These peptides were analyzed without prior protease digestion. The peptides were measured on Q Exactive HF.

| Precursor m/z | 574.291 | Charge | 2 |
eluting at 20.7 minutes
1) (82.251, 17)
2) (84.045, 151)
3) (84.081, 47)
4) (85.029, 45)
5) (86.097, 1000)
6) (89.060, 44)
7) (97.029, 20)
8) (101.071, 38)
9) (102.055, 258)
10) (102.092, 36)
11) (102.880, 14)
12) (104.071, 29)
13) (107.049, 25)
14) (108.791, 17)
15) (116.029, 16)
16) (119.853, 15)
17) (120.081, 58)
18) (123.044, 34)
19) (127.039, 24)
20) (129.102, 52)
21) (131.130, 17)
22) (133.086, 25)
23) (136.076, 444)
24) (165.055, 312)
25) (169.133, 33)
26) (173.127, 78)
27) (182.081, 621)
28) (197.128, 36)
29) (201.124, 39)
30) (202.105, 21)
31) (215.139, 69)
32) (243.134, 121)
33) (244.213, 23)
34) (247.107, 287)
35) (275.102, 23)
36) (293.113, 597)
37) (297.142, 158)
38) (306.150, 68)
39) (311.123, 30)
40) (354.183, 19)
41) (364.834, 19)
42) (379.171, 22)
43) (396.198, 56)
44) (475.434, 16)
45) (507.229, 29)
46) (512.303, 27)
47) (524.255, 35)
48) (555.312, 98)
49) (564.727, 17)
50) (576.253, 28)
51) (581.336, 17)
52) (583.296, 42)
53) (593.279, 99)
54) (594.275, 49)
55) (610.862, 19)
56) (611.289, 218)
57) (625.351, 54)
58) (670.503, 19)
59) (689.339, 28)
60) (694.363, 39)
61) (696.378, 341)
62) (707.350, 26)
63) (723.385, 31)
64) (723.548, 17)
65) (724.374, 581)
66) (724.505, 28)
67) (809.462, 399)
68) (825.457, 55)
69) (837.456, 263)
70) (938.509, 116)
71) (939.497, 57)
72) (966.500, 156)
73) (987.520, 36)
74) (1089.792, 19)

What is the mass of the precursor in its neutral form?
Taking the proton mass 1.00728 off the m/z and then multiplying by 2 gives 1146.567 Da.

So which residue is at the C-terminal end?
That is tyrosine (Y).

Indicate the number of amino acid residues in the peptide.
Residues: 9.

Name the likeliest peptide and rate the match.
[Gln->pyro-Glu]-QQRQSLIEY - 99%

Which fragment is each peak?
84.045: a1 | 86.097: L/I immonium | 101.071: Q immonium | 102.055: E immonium | 136.076: Y immonium | 173.127: internal-SL-28 | 182.081: y1 | 201.124: internal-SL | 215.139: internal-IE-28 | 243.134: internal-IE | 293.113: y2-18 | 297.142: b5-18^2 | 306.150: b5^2 | 311.123: y2 | 379.171: b3-17 | 396.198: b3 | 507.229: b4-17 | 524.255: b4 | 583.296: a5 | 593.279: b5-18 | 611.289: b5 | 696.378: a6 | 707.350: b6-17 | 724.374: b6 | 809.462: a7 | 837.456: b7 | 938.509: a8 | 966.500: b8

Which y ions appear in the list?
y1 and y2.

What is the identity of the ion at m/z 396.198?
mz=396.198; ion=b3; description=the first 3 residues (QQR), charge 1+